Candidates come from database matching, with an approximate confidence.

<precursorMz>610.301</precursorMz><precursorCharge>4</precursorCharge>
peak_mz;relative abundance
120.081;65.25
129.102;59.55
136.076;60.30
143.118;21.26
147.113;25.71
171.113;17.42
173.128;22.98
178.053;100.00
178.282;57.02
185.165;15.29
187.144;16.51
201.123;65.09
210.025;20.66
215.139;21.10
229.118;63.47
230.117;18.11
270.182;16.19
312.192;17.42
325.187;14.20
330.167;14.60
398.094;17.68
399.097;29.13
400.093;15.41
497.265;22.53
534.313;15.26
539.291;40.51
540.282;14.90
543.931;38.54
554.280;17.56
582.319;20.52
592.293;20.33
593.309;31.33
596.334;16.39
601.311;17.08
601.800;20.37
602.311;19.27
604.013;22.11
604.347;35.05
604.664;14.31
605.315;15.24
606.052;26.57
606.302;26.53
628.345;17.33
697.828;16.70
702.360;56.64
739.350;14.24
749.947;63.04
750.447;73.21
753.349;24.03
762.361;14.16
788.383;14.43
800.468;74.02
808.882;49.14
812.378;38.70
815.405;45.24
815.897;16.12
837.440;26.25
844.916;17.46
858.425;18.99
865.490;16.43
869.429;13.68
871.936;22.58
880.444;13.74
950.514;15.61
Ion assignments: 147.113 y1, 187.144 y3(2+), 697.828 y11(2+), 812.378 y13(2+), 539.291 b5, 702.360 b6, 129.102 y1-H2O, 753.349 y12-NH3(2+), 120.081 b2-NH3(2+), 606.052 precursor-NH3(4+), 136.076 imm. Y, 606.302 precursor-NH3(4+)+i
Ranked matches:
#1 VRGPEYLTQMWHFMCDALIK (more likely than not)
Observed mass: 2437.175 Da

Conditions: This sample is of Mus musculus origin. Sample details: material: chromatoid body from testis; genotype: Smg6 germ-cell conditional knockout (Ngn3-Cre); extract: DDX4 immunoprecipitation (chromatoid body isolation). The proteins had been digested by trypsin. Tandem mass spectra were obtained on LTQ Orbitrap Elite by means of HCD fragmentation.